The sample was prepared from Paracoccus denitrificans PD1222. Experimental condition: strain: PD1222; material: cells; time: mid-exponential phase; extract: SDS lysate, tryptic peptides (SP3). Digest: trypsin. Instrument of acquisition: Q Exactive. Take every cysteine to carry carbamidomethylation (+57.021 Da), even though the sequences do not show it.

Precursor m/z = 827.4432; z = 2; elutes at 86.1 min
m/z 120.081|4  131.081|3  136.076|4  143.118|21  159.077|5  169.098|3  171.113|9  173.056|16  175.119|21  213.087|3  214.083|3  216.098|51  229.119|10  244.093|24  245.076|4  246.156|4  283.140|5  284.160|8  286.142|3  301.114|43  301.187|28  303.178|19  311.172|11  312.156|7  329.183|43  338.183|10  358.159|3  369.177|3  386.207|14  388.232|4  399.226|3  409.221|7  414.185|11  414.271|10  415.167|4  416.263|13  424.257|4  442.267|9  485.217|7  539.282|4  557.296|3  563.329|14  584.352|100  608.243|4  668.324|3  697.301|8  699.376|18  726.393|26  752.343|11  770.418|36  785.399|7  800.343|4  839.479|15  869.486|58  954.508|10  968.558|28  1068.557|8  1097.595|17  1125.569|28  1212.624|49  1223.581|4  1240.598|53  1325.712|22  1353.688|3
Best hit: SAGLIDEVVADPVAAAR (0.80); alternatively SAGIIDEVVADPVAAAR (0.20)
The sequence fits with Ile and with Leu.
Precursor neutral mass: 1652.872 Da
Assigned peaks (first sequence):
175.119 y1
246.156 y2
388.232 y4
584.352 y6
699.376 y7
770.418 y8
869.486 y9
968.558 y10
1097.595 y11
1212.624 y12
1325.712 y13
159.077 b2
216.098 b3
329.183 b4
442.267 b5
557.296 b6
785.399 b8
311.172 b4-H2O
424.257 b5-H2O
539.282 b6-H2O
668.324 b7-H2O
131.081 a2
301.187 a4
414.271 a5
143.118 GL-CO internal
171.113 GL internal
213.087 DP internal
229.119 ID internal
245.076 DE internal
286.142 VAD internal
312.156 DPV internal
358.159 IDE internal
399.226 GLID internal